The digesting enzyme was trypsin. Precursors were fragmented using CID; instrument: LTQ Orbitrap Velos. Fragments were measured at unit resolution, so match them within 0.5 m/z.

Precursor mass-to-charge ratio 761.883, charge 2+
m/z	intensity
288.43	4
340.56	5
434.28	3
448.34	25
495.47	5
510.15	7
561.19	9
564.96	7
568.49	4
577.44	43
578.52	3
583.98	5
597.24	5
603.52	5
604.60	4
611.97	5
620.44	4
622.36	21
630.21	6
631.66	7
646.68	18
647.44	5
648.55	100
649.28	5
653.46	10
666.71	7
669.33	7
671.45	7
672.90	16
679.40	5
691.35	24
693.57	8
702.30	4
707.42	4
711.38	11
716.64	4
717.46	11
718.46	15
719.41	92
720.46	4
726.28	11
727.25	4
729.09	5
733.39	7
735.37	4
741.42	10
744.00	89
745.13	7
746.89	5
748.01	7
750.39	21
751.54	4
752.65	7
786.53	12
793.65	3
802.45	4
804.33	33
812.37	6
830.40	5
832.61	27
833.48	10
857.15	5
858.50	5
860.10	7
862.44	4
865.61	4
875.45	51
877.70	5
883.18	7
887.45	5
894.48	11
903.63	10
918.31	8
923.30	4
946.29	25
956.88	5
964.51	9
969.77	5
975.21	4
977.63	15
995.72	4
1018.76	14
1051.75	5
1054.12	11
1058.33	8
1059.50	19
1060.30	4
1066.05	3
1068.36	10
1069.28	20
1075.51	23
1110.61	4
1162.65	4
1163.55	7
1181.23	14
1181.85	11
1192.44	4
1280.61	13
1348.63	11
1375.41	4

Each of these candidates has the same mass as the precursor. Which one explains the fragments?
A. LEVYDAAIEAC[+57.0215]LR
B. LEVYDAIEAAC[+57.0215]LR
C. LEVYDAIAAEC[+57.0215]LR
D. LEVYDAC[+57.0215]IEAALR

Best fit: C
Count of matched b and y ions: 14 for A, 14 for B, 18 for C and 11 for D.

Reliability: very strong, 99%
Identified fragments: y3+ = 448.34; y4+ = 577.44; y5+ = 648.55; y6+ = 719.41; y7+ = 832.61; y8+ = 903.63; y11+ = 1280.61; b5+ = 620.44; b6+ = 691.35; b7+ = 804.33; b8+ = 875.45; b9+ = 946.29; b10+ = 1075.51; b12+ = 1348.63; y6-NH3+ = 702.30; y10-H2O+ = 1163.55; b7-H2O+ = 786.53; y4+ isotope = 578.52; y6+ isotope = 720.46; y7+ isotope = 833.48